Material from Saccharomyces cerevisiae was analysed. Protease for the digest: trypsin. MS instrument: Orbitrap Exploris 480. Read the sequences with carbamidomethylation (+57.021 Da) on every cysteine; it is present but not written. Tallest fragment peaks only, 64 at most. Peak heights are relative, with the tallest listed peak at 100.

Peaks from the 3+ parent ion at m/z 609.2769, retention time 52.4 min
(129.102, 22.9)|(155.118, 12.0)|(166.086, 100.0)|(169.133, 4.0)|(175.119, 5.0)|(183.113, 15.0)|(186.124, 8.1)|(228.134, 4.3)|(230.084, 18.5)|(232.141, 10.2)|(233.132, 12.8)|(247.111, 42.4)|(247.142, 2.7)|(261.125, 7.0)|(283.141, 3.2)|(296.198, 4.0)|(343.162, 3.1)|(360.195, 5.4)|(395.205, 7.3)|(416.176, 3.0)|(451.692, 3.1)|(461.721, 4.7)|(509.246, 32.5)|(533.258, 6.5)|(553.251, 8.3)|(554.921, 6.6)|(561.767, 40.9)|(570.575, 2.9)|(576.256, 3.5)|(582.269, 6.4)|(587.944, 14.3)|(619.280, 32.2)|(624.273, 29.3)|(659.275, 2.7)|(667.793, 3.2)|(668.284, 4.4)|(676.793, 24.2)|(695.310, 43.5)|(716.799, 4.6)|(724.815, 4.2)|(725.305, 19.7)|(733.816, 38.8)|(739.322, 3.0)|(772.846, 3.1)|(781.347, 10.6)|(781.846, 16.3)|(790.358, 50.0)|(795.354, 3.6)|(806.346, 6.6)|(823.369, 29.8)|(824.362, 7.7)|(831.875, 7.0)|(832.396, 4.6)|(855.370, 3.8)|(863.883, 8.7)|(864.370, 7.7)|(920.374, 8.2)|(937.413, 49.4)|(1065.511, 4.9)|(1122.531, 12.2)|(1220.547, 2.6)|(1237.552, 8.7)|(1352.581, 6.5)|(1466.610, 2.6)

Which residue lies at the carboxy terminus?
Arginine [R].

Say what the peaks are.
175.119 [y(1)]; 232.141 [y(2)]; 395.205 [y(3)]; 509.246 [y(4)]; 624.273 [y(5)]; 695.310 [y(6)]; 823.369 [y(7)]; 937.413 [y(8)]; 1065.511 [y(9)]; 533.258 [y(9)(2+)]; 1122.531 [y(10)]; 561.767 [y(10)(2+)]; 1237.552 [y(11)]; 619.280 [y(11)(2+)]; 1352.581 [y(12)]; 676.793 [y(12)(2+)]; 733.816 [y(13)(2+)]; 790.358 [y(14)(2+)]; 863.883 [y(15)(2+)]; 576.256 [y(15)(3+)]; 247.111 [b(2)]; 360.195 [b(3)]; 806.346 [y(7)-NH3]; 553.251 [y(10)-NH3(2+)]; 667.793 [y(12)-H2O(2+)]; 668.284 [y(12)-NH3(2+)]; 724.815 [y(13)-H2O(2+)]; 725.305 [y(13)-NH3(2+)]; 781.347 [y(14)-H2O(2+)]; 781.846 [y(14)-NH3(2+)]; 831.875 [y(15)-CH4SO(2+)]; 855.370 [y(15)-NH3(2+)]; 183.113 [b(2)-CH4SO]; 296.198 [b(3)-CH4SO]; 587.944 [prec-CH4SO(3+)]; 186.124 [GK internal]; 228.134 [LN internal]; 233.132 [M[Oxidation]L-CO internal]; 261.125 [M[Oxidation]L internal]; 343.162 [LND internal]; 416.176 [DN[Deamidated]GK internal]

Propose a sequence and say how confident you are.
1) VM[Oxidation]LNDN[Deamidated]GKNQADNYGR: confident, 99%